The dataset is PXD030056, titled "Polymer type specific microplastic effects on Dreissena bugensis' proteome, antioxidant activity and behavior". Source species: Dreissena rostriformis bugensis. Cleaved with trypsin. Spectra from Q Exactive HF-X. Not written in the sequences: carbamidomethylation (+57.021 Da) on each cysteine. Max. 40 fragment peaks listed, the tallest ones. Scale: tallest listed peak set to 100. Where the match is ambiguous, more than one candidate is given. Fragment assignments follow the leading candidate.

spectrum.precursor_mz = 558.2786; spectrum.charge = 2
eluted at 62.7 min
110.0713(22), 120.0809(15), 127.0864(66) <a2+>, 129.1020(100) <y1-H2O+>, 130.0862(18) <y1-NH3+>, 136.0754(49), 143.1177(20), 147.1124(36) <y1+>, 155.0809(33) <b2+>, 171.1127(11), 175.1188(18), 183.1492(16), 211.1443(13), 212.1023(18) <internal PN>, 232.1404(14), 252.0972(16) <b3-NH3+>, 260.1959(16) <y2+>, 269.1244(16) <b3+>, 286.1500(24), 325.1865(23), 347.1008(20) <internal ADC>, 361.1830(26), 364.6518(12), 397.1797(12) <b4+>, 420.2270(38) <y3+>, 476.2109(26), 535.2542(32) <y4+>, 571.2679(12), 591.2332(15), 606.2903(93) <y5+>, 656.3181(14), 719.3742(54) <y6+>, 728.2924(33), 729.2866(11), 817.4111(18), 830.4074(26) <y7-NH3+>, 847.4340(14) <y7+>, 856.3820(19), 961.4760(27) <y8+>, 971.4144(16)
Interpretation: GPNQLADCLK
Reliability: confident, 99%
Other candidates: none in contention
Elemental formula: C46H78N14O16S; Error: -1.3 ppm; Share of listed intensity explained: 60%; Bond coverage: 8 of 9; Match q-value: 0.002; Protein match: Malate dehydrogenase (DPMN_015917, A0A9D4S426); Position in protein: 82-91; Measured neutral mass: 1114.543 Da; Order not fixed by the main ion series: G1-P2